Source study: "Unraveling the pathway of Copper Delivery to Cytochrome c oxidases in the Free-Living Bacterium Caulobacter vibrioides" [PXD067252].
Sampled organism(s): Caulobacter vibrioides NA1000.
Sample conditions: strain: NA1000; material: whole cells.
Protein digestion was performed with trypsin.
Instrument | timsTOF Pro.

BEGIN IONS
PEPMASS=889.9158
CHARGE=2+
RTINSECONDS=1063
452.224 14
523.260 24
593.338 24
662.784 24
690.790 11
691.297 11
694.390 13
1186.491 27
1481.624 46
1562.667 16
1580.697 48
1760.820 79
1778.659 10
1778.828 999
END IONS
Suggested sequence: VVVTGHTDTSGSDAYNR
Match probability: 0.90
PTMs: none
Chemical formula: C73H115N23O29
Calculated mass: 1777.8231 Da
Explained intensity: 92%
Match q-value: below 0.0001
Protein's organism: Caulobacter vibrioides
Stretches of unproven order: G5-H6, D8-D13, Y15-R17
Fragment annotation:
452.22,y3
523.26,y4
593.34,b6
690.79,y13 2+
691.30,y13 2+ M+1
694.39,b7
1186.49,y11
1481.62,y14
1562.67,y15-H2O
1580.70,y15
1778.83,p